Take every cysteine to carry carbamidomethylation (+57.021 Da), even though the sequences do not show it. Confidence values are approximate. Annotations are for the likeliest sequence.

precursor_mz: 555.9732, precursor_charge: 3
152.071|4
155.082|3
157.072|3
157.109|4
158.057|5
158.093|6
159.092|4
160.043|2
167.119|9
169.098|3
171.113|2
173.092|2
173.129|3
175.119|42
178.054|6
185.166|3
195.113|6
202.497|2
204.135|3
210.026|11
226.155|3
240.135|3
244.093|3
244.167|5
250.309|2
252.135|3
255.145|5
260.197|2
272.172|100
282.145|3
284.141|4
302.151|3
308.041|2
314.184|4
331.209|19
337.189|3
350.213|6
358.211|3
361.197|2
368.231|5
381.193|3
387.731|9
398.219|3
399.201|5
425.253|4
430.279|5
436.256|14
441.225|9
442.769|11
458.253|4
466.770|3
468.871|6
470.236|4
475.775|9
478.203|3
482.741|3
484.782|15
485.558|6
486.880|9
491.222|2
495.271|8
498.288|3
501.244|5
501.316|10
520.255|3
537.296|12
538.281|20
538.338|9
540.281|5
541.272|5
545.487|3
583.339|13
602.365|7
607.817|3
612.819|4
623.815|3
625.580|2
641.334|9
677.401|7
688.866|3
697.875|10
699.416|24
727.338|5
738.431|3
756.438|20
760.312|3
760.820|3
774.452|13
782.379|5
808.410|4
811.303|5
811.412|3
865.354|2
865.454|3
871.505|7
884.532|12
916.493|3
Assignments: 175.119 y1, 331.209 y3, 430.279 y4, 501.316 y5, 602.365 y6, 699.416 y7, 350.213 y7++, 756.438 y8, 884.532 y9, 442.769 y9++, 171.113 b2, 782.379 b8, 157.109 y1-H2O, 158.093 y1-NH3, 314.184 y3-NH3, 738.431 y8-H2O, 282.145 b3-H2O, 244.093 internal-GEG
Leading candidate: LGEGGDPRKGPTAVGVR (secure, 99%)
Precursor error: +1.2 ppm; Intensity explained: 27%; Bond coverage: 9 of 16; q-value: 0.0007; Protein: AIG1-type G domain-containing protein (CHLRE_17g734300v5, A0A2K3CR90); Residues the ladder does not order: L1-G2, E3-R8, G15-V16

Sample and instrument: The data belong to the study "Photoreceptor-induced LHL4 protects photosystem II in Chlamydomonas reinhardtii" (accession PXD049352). Material from Chlamydomonas reinhardtii was analysed. The digestion used trypsin. The experiment used Orbitrap Exploris 480 as its mass spectrometer.